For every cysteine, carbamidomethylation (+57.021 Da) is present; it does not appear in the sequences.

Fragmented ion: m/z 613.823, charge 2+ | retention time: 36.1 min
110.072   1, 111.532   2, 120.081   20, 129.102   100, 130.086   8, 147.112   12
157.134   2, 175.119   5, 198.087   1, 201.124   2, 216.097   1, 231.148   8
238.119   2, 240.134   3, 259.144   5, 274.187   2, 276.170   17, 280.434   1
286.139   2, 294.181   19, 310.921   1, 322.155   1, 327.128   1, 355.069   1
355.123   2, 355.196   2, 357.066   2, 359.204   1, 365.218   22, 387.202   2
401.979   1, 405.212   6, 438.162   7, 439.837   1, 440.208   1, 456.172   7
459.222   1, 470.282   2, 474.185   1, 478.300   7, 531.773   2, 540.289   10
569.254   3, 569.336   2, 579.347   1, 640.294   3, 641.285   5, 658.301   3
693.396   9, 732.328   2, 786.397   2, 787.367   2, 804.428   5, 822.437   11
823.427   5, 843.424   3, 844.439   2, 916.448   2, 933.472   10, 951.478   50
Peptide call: FKEENTIAFK
Match probability: 99%
Chemical formula: C57H87N13O17; Theoretical neutral mass: 1225.6343 Da; Bond coverage: 9 of 9; From protein: Mucolipin-3 (MCOLN3, Q8TDD5); Location: 90-99; Protein's organism: Homo sapiens; Residues the ladder does not order: none
Marked peaks: imm. F = 120.08, y1-18 = 129.10, y1-17 = 130.09, y1 = 147.11, int NT-18 = 198.09, int NT = 216.10, b2-17 = 259.14, b2 = 276.17, y2 = 294.18, y3 = 365.22, b3-18 = 387.20, b3 = 405.21, int EENT = 474.19, y4 = 478.30, b9-18(2+) = 531.77, y9(2+) = 540.29, y5 = 579.35, y6 = 693.40, b6-17 = 732.33, y7-18 = 804.43, y7 = 822.44, b8-17 = 916.45, b8 = 933.47, y8 = 951.48

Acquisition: The sample was obtained from Homo sapiens. Fragmented using HCD.